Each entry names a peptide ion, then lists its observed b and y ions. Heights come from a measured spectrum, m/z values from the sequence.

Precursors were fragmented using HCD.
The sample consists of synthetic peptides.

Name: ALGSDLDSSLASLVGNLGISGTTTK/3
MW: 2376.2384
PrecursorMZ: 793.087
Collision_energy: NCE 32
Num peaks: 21
147.113 235 y1
185.128 999 b2
242.150 270 b3
248.160 76 y2
329.182 106 b4
444.209 228 b5
507.277 97 y5
557.293 164 b6
594.309 273 y6
672.320 190 b7
759.352 145 b8
764.415 559 y8
846.384 498 b9
959.468 221 b10
991.542 94 y10
1048.563 650 y11
1117.537 338 b12
1147.632 241 y12
1230.621 143 b13
1260.716 85 y13
1347.748 76 y14

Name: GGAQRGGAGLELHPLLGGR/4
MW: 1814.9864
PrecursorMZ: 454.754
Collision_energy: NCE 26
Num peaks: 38
115.050 138 b2
175.119 6 y1
186.087 54 b3
235.627 23 b5²⁺
264.138 14 b6²⁺
289.162 75 y3
292.649 39 b7²⁺
306.695 191 y6²⁺
328.167 28 b8²⁺
356.678 7 b9²⁺
368.889 48 y10³⁺
375.224 147 y7²⁺
387.896 10 y11³⁺
402.246 104 y4
413.220 31 b10²⁺
431.767 142 y8²⁺
470.247 60 b5
477.741 9 b11²⁺
496.288 445 y9²⁺
501.623 218 y15³⁺
515.330 57 y5
527.268 67 b6
544.309 999 y16³⁺
552.830 155 y10²⁺
567.988 761 y17³⁺
581.341 463 y11²⁺
584.290 116 b7
586.996 101 y18³⁺
602.813 25 b13²⁺
612.383 919 y6
616.859 81 y12²⁺
645.370 33 y13²⁺
655.327 126 b8
673.881 46 y14²⁺
712.349 98 b9
749.442 110 y7
825.433 23 b10
1067.559 12 b12

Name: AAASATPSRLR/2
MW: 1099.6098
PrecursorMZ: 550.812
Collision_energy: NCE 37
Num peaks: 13
143.081 701 b2
175.119 999 y1
214.119 293 b3
314.698 165 y5²⁺
372.188 90 b5
444.257 229 y8²⁺
479.775 282 y9²⁺
515.294 264 y10²⁺
628.389 316 y5
729.437 205 y6
800.474 110 y7
813.421 135 b9
887.506 186 y8

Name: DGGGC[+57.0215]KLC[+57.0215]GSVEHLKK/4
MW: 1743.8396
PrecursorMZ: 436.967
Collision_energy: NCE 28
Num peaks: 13
147.113 484 y1
173.056 221 b2
230.077 72 b3
275.208 109 y2
420.751 108 y7²⁺
433.580 188 y11³⁺
449.261 396 y8²⁺
486.923 226 y12³⁺
505.931 618 y13³⁺
524.938 999 y14³⁺
529.277 439 y9²⁺
543.945 392 y15³⁺
654.393 101 y5

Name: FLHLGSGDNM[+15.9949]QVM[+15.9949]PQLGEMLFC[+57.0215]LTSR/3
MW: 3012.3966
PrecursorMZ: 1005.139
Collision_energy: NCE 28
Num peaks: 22
175.119 227 y1
262.151 111 y2
363.199 222 y3
398.219 167 b3
476.283 186 y4
511.303 225 b4
608.774 205 b11²⁺
636.313 467 y5
658.309 368 b12²⁺
731.826 297 b13²⁺
776.387 929 y13²⁺
783.382 597 y6
844.382 198 b15²⁺
896.466 396 y7
963.468 181 y16²⁺
1027.506 287 y8
1213.570 999 y10
1216.542 245 b11
1315.610 441 b12
1326.654 370 y11
1462.645 569 b13
1551.766 866 y13

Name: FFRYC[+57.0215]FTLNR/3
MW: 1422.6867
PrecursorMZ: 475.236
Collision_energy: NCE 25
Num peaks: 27
175.119 50 y1
201.627 24 y3²⁺
226.126 16 b3²⁺
252.150 53 y4²⁺
289.162 194 y2
295.144 38 b2
307.658 16 b4²⁺
325.685 27 y5²⁺
387.673 163 b5²⁺
402.246 552 y3
405.700 11 y6²⁺
451.245 48 b3
461.207 59 b6²⁺
487.232 6 y7²⁺
503.294 743 y4
511.731 90 b7²⁺
565.282 570 y8²⁺
568.273 3 b8²⁺
614.309 48 b4
625.295 4 b9²⁺
638.816 999 y9²⁺
650.362 269 y5
774.339 209 b5
810.393 21 y6
921.408 70 b6
973.456 11 y7
1022.455 26 b7

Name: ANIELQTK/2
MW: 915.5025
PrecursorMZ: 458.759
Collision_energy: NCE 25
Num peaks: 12
147.113 508 y1
186.087 985 b2
248.160 247 y2
299.171 164 b3
366.219 178 y6²⁺
376.219 130 y3
423.240 176 y7²⁺
428.214 75 b4
489.303 737 y4
618.346 999 y5
731.430 868 y6
845.473 118 y7